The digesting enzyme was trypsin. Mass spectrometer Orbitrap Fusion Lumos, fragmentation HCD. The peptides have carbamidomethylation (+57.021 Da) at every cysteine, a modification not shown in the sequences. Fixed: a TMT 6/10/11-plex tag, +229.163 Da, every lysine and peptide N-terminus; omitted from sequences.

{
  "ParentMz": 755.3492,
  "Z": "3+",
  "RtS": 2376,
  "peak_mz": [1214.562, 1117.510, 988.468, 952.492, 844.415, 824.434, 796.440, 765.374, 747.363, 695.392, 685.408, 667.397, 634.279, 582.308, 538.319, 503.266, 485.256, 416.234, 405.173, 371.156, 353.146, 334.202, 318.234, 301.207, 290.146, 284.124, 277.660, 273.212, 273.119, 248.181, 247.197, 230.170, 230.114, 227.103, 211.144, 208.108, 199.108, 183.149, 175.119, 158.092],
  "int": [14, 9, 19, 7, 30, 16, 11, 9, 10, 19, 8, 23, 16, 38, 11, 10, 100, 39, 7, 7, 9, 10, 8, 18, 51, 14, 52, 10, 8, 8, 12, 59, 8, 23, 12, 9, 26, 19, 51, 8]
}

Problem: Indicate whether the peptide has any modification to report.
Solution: Yes, it bears phosphorylation on S3.

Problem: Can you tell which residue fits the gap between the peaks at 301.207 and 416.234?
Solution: A difference of 115.027 is observed; it matches aspartate (D), residue mass 115.027.

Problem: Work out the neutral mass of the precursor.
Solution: Neutral mass = 3 × (m/z − 1.00728) = 2263.026 Da.

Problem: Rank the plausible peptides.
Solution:
- ADS[Phospho]PLEQPEGSPLTQDDR, confident, 99%

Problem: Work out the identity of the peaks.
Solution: y1-NH3 = 158.092; y1 = 175.119; internal PL-CO = 183.149; internal PE-CO = 199.108; internal PL = 211.144; internal PE = 227.103; internal TQ = 230.114; intact tag = 230.170; y2-NH3 = 273.119; a1 = 273.212; internal PEG = 284.124; y2 = 290.146; b1 = 301.207; internal PEGS = 371.156; y3 = 405.173; b2 = 416.234; b3-H3PO4 = 485.256; b4-H3PO4 = 582.308; y5 = 634.279; b5-H3PO4 = 695.392; y6 = 747.363; b6-H3PO4 = 824.434; y7 = 844.415; b7-H3PO4 = 952.492; y9 = 988.468; y10 = 1117.510; y11 = 1214.562